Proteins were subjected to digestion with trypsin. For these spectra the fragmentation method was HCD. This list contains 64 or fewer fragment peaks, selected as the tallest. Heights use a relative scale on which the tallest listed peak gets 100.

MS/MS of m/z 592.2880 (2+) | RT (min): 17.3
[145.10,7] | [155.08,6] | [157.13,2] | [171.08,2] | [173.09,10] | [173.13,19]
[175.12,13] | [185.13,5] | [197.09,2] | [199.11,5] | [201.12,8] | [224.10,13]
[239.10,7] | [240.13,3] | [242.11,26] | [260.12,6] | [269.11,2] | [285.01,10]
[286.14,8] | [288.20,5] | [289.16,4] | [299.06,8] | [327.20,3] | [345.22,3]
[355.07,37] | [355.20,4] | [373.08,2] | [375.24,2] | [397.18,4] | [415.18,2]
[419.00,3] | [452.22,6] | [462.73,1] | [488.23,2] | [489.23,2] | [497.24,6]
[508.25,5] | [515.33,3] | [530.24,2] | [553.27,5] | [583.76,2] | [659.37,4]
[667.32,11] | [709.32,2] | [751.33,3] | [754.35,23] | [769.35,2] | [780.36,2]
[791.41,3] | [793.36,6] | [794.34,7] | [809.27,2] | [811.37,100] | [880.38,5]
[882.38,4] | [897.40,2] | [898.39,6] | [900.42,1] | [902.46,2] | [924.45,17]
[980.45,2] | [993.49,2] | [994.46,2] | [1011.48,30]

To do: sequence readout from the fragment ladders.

The precursor ion (m/z 592.2880, charge 2+) has a neutral mass of 1182.561 Da.

y series (read from the C-terminus; start 19.018, water plus a proton):
y1 175.12: +156.10 = R
y2 289.16: +114.04 = N
y3 452.22: +163.06 = Y
y4 553.27: +101.05 = T
y5 667.32: +114.05 = N
y6 754.35: +87.03 = S
y7 811.37: +57.02 = G
y8 924.45: +113.08 = L/I
y9 1011.48: +87.03 = S
Taking the last y ion from MH+ leaves 172.09 = a gap that may be A + T (this step gives no order)

b series from the N-terminal end, starting value H+ (1.007):
b2 173.09: +172.08 = a gap that may be A + T (this step gives no order)
b3 260.12: +87.03 = S

These steps get as far as [172.08 Da]SLGSNTYNR, leaving the gaps open. Leu and Ile weigh the same, so both are written L.

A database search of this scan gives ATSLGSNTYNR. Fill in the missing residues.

- AT: calculated 172.085, observed 172.08
Total: 1182.563 Da calculated, 1182.561 Da from the precursor.

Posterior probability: 0.99
Explained peaks: 175.12 y1 | 289.16 y2 | 452.22 y3 | 553.27 y4 | 667.32 y5 | 754.35 y6 | 811.37 y7 | 924.45 y8 | 462.73 y8^2 | 1011.48 y9 | 173.09 b2 | 260.12 b3 | 793.36 y7-H2O | 794.34 y7-NH3 | 397.18 y7-H2O^2 | 994.46 y9-NH3 | 497.24 y9-H2O^2 | 155.08 b2-H2O | 242.11 b3-H2O | 355.20 b4-H2O | 145.10 a2 | 173.13 int SL-CO | 201.12 int SL